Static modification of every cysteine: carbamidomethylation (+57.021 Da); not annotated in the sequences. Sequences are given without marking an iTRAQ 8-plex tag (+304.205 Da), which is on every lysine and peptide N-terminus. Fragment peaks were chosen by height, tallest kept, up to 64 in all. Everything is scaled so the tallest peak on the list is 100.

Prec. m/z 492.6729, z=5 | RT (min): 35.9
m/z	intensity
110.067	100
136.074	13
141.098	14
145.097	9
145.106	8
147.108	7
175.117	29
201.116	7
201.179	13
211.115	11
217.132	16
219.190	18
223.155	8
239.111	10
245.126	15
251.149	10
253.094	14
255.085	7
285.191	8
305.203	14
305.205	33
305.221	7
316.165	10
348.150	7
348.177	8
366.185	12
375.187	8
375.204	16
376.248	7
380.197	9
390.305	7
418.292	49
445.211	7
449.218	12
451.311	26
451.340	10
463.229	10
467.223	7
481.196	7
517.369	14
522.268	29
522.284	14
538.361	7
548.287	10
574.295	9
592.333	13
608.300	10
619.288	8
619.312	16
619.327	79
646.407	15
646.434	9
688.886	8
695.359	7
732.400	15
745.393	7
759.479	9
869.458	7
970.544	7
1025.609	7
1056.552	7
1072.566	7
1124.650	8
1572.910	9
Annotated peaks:
* 175.117 = y1 +R
* 375.204 = y3 +AE
* 522.268 = y4 +F
* 619.327 = y5 +P
* 732.400 = y6 +L
* 869.458 = y7 +H
* 418.292 = b1 +L
* 517.369 = b2 +V
* 646.407 = b3 +E
* 759.479 = b4 +L
* 1025.609 = b6 +HE
* 1124.650 = b7 +V
* 688.886 = b9^2 +HD
* 390.305 = a1
* 316.165 = internal PFA
* 445.211 = internal PFAE
* 467.223 = internal HDLT
Possible identities:
  LVELHEVHDLTHLPFAER - 99%
Molecular formula: C105[13C]7H175N30[15N]O31
Precursor error: +0.2 ppm
Explained intensity: 35%
Residues the ladder does not order: H5-E6, H8-D9, L10-T11, A16-E17

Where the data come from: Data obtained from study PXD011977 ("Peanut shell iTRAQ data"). Organism: Arachis hypogaea. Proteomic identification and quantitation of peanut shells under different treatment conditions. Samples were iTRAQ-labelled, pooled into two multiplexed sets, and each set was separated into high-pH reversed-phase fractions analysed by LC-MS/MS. Recorded for this sample: run type: fraction series; material: shell; extract: high-pH reversed-phase peptide fraction; itraq channels: mixed treatment conditions. Protein cleavage by trypsin. Instrument used: TripleTOF 5600.